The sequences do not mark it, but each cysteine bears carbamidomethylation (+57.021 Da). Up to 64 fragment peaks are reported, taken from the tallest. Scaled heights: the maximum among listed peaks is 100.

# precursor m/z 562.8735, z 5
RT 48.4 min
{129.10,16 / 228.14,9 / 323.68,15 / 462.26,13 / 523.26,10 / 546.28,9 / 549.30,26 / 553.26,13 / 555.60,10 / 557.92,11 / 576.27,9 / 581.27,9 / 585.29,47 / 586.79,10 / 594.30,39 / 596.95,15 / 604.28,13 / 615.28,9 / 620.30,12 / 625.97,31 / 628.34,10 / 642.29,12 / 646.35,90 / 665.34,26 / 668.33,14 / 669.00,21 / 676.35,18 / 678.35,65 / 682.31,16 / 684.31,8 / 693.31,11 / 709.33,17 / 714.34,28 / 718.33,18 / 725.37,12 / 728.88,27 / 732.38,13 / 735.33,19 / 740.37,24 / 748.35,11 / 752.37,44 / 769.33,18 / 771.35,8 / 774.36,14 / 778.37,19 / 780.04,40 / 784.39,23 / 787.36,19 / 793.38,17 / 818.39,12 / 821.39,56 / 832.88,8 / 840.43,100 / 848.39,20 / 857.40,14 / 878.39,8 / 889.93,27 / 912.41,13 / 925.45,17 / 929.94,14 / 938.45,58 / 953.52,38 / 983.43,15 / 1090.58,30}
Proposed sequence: GVAMNPVEHPHGGGN(deam)HQHIGHPSTVSR, fairly confident, 85%
Modifications: deamidation on N15
Calculated mass: 2809.3215 Da
Precursor error: +3.4 ppm
Intensity explained: 48%
Bonds covered: 11 of 26
Source protein: 60S ribosomal protein L8, putative (BN1205_045200, B9PU56)
Position in protein: 201-227
Organism: Toxoplasma gondii
Measured neutral mass: 2809.331 Da
Identified fragments:
ion	m/z
a2	129.10
b3	228.14
y6++	323.68
y5	549.30
b11-H2O++	576.27
b11++	585.29
y18+++	625.97
y6-H2O	628.34
y6	646.35
y12++	678.35
y22+++	780.04
y16++	821.39
y8	840.43
y17++	889.93
y18-NH3++	929.94
y18++	938.45
y9	953.52
y10	1090.58

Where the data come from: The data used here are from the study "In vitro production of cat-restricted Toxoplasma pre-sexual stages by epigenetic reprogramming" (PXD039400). Species listed for the study: Homo sapiens and Toxoplasma gondii RH. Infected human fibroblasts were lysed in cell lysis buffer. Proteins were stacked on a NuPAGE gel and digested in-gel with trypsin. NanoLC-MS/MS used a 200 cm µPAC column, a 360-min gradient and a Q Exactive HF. The sample: strain: RH AP2XII-1 mAID / AP2XI-2 mAID; material: infected human foreskin fibroblast cells; genotype: AP2XII-1 and AP2XI-2 conditional double knockdown (auxin-inducible degron); treatment: indole-3-acetic acid (AP2 depletion); time: 48 h; medium: DMEM with 10% fetal bovine serum. Proteins were cut into peptides with trypsin. Acquisition instrument: Q Exactive HF.